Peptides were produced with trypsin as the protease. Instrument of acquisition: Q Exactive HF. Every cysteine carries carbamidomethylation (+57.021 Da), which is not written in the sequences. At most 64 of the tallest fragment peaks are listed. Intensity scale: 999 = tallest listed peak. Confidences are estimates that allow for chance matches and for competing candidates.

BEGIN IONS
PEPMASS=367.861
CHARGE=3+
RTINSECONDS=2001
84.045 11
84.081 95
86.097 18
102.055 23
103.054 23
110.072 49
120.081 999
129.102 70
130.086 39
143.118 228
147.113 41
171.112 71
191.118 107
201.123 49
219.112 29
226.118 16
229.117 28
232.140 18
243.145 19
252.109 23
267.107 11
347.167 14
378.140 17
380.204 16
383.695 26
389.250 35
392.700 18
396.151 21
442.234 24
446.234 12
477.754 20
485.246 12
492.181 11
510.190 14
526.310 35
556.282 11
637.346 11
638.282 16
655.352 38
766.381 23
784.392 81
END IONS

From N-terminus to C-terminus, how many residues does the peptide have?
It has 9 residues.

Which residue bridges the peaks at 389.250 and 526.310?
Gap 137.060: histidine (H), residue mass 137.059.

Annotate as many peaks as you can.
147.113 y1 +K; 389.250 y3 +NK; 526.310 y4 +H; 655.352 y5 +E; 784.392 y6 +E; 392.700 y6(2+); 442.234 y7(2+) +V; 477.754 y8(2+) +A; 219.112 b2 +FA; 129.102 y1-H2O; 130.086 y1-NH3; 637.346 y5-H2O; 766.381 y6-H2O; 383.695 y6-H2O(2+); 191.118 a2; 143.118 internal AV-CO; 171.112 internal AV; 201.123 internal VE-CO; 229.117 internal VE; 243.145 internal NK; 252.109 internal HN; 267.107 internal EH; 378.140 internal EEH-H2O; 380.204 internal HNK; 396.151 internal EEH; 510.190 internal EEHN; 84.045 immonium E-H2O; 84.081 immonium K-NH3; 102.055 immonium E; 110.072 immonium H; 120.081 immonium F

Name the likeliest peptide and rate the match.
* FAVEEHNKK, probability 0.99

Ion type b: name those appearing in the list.
b2.

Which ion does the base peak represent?
The ion immonium F accounts for m/z 120.081: the immonium ion of phenylalanine.

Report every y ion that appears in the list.
y1, y3, y4, y5, y6, y7 and y8.